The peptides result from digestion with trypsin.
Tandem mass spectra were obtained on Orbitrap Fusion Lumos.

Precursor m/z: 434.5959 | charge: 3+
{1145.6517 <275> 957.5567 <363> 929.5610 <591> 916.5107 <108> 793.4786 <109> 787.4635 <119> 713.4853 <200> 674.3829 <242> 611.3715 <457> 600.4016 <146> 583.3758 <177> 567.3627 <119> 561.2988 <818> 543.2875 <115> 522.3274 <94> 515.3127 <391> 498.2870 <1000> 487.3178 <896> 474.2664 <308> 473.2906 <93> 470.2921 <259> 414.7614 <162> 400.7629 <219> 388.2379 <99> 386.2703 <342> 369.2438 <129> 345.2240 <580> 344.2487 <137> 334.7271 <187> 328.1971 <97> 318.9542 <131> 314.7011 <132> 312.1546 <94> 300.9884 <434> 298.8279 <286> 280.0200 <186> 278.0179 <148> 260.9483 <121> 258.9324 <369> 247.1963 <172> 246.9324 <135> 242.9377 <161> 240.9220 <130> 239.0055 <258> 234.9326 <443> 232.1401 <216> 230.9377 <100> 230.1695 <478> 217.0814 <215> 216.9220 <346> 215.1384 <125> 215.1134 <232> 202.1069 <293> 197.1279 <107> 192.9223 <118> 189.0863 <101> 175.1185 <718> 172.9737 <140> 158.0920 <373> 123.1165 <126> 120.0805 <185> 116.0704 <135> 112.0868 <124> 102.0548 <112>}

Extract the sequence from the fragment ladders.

The precursor ion at m/z 434.5959 carries charge 3+, so its neutral mass is 1300.766 Da.

y ions read from the C-terminal end; the starting point is water plus a proton (19.018):
y1 175.1185: +156.1007 = R
y2 232.1401: +57.0216 = G
y3 345.2240: +113.0839 = L/I
y4 474.2664: +129.0424 = E
y5 561.2988: +87.0324 = S
y6 674.3829: +113.0841 = L/I
y7 787.4635: +113.0806 = L/I
y8 916.5107: +129.0472 = E
From the end of the y ladder to the whole peptide (MH+): 385.26 = R with the terminal +229.16

The b-ion series, read from the N-terminus, with a start of 1.007 (one proton):
b1 386.2703: +385.2630 = R with the terminal +229.16
b2 515.3127: +129.0424 = E
b? 957.5567: +442.2440 = an unresolved gap
From the final b ion to the full peptide (MH+, water subtracted): 326.21 = an unresolved gap

Record: peptide (+229.16)-REILSELGR, matched; mass 1300.767 Da, calculated. The mass differences alone cannot distinguish L from I.

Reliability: 99%
Fragment annotation: 498.2870 = b2-NH3, 487.3178 = a2, 561.2988 = y5, 175.1185 = y1, 929.5610 = a6, 345.2240 = y3, 230.1695 = intact tag, 611.3715 = b3-NH3, 515.3127 = b2, 158.0920 = y1-NH3, 957.5567 = b6, 386.2703 = b1, 474.2664 = y4, 674.3829 = y6, 215.1134 = y2-NH3, 232.1401 = y2, 217.0814 = internal SE, 414.7614 = b5²⁺, 600.4016 = a3, 314.7011 = b3²⁺, 112.0868 = Imm-R-NH3, 787.4635 = y7, 543.2875 = y5-H2O, 102.0548 = Imm-E, 916.5107 = y8, 189.0863 = internal SE-CO, 328.1971 = y3-NH3